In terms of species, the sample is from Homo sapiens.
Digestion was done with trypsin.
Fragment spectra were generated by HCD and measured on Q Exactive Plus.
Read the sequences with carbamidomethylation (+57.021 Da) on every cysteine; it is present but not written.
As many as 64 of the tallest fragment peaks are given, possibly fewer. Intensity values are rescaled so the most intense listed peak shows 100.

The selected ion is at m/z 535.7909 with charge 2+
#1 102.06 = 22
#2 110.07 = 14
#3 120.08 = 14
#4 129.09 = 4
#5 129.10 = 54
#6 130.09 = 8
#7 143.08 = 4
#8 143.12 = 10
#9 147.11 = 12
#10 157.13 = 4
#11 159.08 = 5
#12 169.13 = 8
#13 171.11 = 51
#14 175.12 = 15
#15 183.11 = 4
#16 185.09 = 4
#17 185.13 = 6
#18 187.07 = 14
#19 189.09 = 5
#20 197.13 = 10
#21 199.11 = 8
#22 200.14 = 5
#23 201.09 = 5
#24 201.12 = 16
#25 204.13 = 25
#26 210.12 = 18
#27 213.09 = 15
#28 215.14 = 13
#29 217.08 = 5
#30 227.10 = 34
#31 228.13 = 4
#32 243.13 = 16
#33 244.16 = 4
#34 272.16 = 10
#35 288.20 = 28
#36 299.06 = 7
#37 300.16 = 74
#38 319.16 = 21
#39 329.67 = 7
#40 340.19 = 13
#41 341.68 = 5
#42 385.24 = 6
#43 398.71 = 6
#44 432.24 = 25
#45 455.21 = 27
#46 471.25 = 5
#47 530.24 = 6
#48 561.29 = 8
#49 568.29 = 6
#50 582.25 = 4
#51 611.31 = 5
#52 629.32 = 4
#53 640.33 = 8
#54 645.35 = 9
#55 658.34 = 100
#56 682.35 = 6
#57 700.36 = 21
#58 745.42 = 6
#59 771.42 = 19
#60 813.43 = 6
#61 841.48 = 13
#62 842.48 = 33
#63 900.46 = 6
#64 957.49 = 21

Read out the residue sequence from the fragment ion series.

The precursor's neutral mass is 1069.567 Da, given m/z 535.7909 and charge 2+.

y ladder from the C-terminus, baseline water + proton = 19.018:
y1 147.11: +128.09 = K
y2 204.13: +57.02 = G
y3 319.16: +115.03 = a mass that would fit D
y4 432.24: +113.08 = L/I
y5 561.29: +129.05 = E
y6 658.34: +97.05 = P
y7 771.42: +113.08 = L/I
y8 900.46: +129.04 = E
y9 957.49: +57.03 = G
What remains between the final y ion and the whole peptide (MH+)? 113.08 = L/I

In the b series, reading runs from the N-terminus and begins at a proton (1.007):
b2 171.11: +170.10 = possibly A + V, or G + L/I (order not shown)
b3 300.16: +129.05 = E

That gives LGELPEL[gap 115.03]GK; these steps do not settle the rest. I and L are not distinguished.

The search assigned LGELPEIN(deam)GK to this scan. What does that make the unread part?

N(deam) accounts for the 115.03 gap (calc. 115.027).
Its calculated mass is 1069.566 Da, and the precursor gives 1069.567.

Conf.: 0.99
What each peak is: 658.34 [y6] | 300.16 [b3] | 129.10 [y1-H2O] | 171.11 [b2] | 227.10 [int(PE)] | 455.21 [int(PEIN(deam))] | 432.24 [y4] | 204.13 [y2] | 102.06 [imm(E)] | 319.16 [y3] | 957.49 [y9] | 771.42 [y7] | 243.13 [int(EL)] | 187.07 [int(GE)] | 215.14 [int(EL-CO)] | 340.19 [int(ELP)] | 147.11 [y1] | 143.12 [a2] | 272.16 [a3] | 561.29 [y5] | 640.33 [y6-H2O] | 130.09 [y1-NH3] | 199.11 [int(PE-CO)] | 329.67 [y6(2+)] | 900.46 [y8] | 159.08 [int(GE-CO)]